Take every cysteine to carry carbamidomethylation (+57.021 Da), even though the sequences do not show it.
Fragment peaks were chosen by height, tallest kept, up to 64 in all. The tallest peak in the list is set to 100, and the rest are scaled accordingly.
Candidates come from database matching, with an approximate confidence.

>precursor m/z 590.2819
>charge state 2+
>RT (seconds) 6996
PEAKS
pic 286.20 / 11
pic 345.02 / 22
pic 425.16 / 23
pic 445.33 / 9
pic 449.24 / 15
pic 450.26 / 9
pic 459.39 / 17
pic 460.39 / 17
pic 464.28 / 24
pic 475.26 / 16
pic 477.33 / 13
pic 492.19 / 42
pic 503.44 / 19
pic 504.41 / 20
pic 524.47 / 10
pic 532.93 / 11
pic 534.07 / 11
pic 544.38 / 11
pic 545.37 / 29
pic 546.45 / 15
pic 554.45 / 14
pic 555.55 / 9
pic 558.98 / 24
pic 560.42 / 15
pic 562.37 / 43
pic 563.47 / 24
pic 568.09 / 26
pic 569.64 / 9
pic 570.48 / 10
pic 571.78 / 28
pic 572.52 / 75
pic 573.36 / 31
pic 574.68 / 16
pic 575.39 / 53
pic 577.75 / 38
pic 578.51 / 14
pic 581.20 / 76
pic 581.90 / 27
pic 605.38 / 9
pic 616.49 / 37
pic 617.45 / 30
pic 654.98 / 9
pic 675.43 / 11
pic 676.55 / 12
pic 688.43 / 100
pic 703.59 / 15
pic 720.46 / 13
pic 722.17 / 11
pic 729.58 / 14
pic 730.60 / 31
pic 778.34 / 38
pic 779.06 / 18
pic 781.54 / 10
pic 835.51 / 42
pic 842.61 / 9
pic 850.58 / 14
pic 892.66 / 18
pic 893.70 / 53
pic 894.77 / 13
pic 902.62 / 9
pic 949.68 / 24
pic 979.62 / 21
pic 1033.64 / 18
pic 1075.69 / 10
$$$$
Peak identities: {"y_4": 460.39, "y_5": 575.39, "y_6": 688.43, "y_7": 835.51, "y_8": 949.68, "y_9^2": 532.93, "b_4": 492.19, "b_5": 605.38, "b_6": 720.46, "a_4": 464.28, "b_3 or y_6^2": 345.02, "b_4-NH3 or y_8^2": 475.26, "precursor-H2O^2": 581.20}
First choice: DDNFLDELAK
Reliability: very strong
Elemental formula: C51H78N12O20 | Calculated monoisotopic mass: 1178.5455 Da | Precursor error: +3.1 ppm | Bonds covered: 6 of 9 | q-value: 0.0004 | Source protein: Rifampicin phosphotransferase (rph, O34309)

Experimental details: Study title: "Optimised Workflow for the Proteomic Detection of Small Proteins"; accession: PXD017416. Sampled organism(s): Bacillus subtilis subsp. subtilis str. 168. Recorded for this sample: strain: 168 trp+; material: cells; extract: trypsin digest; method: LTQ Orbitrap Elite, CID. The protease here was trypsin. The data were collected using CID fragmentation. Fragment m/z values are accurate only to about 0.5.